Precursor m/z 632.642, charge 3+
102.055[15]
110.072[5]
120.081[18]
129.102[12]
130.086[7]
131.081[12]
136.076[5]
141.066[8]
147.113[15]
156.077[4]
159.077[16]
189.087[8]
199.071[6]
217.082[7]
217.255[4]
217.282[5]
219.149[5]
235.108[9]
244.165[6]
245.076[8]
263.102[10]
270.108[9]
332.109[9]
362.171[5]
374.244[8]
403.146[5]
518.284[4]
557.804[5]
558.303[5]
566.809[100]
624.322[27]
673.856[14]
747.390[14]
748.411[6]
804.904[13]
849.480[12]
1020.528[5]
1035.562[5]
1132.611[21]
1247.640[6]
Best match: ASEDFVDPWTVRTSSAK (confidence 0.99)
PTMs: none | Explained intensity: 88% | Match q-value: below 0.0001 | Protein match: Tryptophan--tRNA ligase, cytoplasmic (Wars1, P32921) | Protein positions: 84-100 | Organism: Mus musculus
Marked peaks:
mz,ion
147.113,y1+
849.480,y8+
1035.562,y9+
518.284,y9++
1132.611,y10+
566.809,y10++
1247.640,y11+
624.322,y11++
673.856,y12++
747.390,y13++
804.904,y14++
159.077,b2+
403.146,b4+
129.102,y1-H2O+
130.086,y1-NH3+
557.804,y10-H2O++
141.066,b2-H2O+
270.108,b3-H2O+
131.081,a2+
189.087,internal TS
199.071,internal SE-H2O
217.082,internal SE
235.108,internal DF-CO
245.076,internal ED
263.102,internal DF
332.109,internal SED
362.171,internal DFV
102.055,imm(E)
120.081,imm(F)
558.303,y10-H2O++ isotope

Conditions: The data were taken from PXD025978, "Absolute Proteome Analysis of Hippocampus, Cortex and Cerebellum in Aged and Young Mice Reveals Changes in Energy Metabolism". Sample species: Mus musculus. Experimental condition: strain: C57BL/10J; extract: SDS lysate, MED FASP LysC and trypsin digest. Proteins were cut into peptides with trypsin. Instrument: Q Exactive HF, HCD.